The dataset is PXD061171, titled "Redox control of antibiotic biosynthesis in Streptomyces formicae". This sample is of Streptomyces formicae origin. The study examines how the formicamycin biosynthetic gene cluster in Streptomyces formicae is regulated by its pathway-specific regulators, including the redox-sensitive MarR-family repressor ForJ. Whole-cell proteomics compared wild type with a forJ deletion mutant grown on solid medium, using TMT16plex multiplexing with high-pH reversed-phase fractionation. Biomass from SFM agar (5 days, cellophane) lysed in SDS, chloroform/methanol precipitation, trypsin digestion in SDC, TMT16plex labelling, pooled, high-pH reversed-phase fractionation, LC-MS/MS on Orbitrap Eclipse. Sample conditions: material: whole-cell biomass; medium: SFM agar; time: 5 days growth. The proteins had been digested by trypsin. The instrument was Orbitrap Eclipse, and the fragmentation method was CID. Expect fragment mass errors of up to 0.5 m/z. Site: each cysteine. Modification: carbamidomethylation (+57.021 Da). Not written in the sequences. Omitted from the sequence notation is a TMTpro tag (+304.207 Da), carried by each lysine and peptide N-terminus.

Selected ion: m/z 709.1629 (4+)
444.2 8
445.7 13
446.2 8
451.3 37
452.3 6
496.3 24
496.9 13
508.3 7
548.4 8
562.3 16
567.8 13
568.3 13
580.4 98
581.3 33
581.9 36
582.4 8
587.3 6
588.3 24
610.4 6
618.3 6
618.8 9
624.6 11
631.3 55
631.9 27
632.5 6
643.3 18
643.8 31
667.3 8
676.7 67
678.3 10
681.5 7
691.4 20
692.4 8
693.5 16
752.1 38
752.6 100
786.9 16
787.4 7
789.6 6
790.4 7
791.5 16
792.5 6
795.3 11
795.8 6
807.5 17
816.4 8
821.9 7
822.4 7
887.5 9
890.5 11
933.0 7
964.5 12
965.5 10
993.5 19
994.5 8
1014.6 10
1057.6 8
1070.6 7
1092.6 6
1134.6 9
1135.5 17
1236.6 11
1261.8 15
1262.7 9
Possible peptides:
  GYWEKLSTGGSVAVPLEK - 0.99
Molecular formula: C112[13C]21H212N24[15N]6O36; Error: +0.6 ppm; Share of listed intensity explained: 27%; Bonds covered: 7 of 17; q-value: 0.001; Source protein: VOC family protein (J4032_35585, A0ABY3WTV2); Location: 93-110; Observed mass: 2832.622 Da; Residues whose order the peaks leave open: Y2-S7, G10-V14, P15-L16
Peak annotations: 451.3 (y1) | 580.4 (y2) | 790.4 (y4) | 631.3 (y10++) | 681.5 (y11++) | 1236.6 (y17++) | 787.4 (b8++) | 816.4 (b9++) | 562.3 (y2-H2O) | 822.4 (b4-H2O) | 452.3 (y1 M+1) | 581.3 (y2 M+1)